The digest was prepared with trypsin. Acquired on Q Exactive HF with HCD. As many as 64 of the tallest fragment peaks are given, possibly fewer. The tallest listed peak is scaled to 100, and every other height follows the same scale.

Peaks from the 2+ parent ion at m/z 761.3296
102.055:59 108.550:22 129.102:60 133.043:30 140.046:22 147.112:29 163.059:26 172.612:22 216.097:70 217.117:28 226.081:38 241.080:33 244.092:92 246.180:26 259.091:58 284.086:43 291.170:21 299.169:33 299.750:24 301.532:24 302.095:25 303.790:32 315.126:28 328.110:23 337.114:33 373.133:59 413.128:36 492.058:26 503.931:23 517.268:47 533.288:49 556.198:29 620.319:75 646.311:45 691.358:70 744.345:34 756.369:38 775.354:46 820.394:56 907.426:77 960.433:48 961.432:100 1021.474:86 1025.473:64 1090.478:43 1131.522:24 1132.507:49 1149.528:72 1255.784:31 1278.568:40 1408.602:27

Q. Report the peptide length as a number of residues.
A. 14 residues long.

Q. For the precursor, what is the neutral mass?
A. With 1.00728 as the proton mass, (m/z − 1.00728) × 2 = 1520.645 Da.

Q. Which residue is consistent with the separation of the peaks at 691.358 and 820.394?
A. A residue mass of 129.043, that of glutamate (E), matches the observed gap of 129.036.

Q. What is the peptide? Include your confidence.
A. NEEQNSEASTGEVK (probable, 90%)

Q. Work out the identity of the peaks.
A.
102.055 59 imm. E
108.550 22 none
129.102 60 y1-H2O
133.043 30 none
140.046 22 none
147.112 29 y1
163.059 26 none
172.612 22 none
216.097 70 a2
217.117 28 none
226.081 38 b2-H2O
241.080 33 internal EE-H2O
244.092 92 b2
246.180 26 y2
259.091 58 internal EE
284.086 43 none
291.170 21 none
299.169 33 none
299.750 24 none
301.532 24 none
302.095 25 none
303.790 32 none
315.126 28 none
328.110 23 none
337.114 33 none
373.133 59 b3
413.128 36 none
492.058 26 none
503.931 23 none
517.268 47 none
533.288 49 y5
556.198 29 none
620.319 75 y6
646.311 45 none
691.358 70 y7
744.345 34 none
756.369 38 none
775.354 46 none
820.394 56 y8
907.426 77 y9
960.433 48 none
961.432 100 none
1021.474 86 y10
1025.473 64 none
1090.478 43 none
1131.522 24 y11-H2O
1132.507 49 y11-NH3
1149.528 72 y11
1255.784 31 none
1278.568 40 y12
1408.602 27 none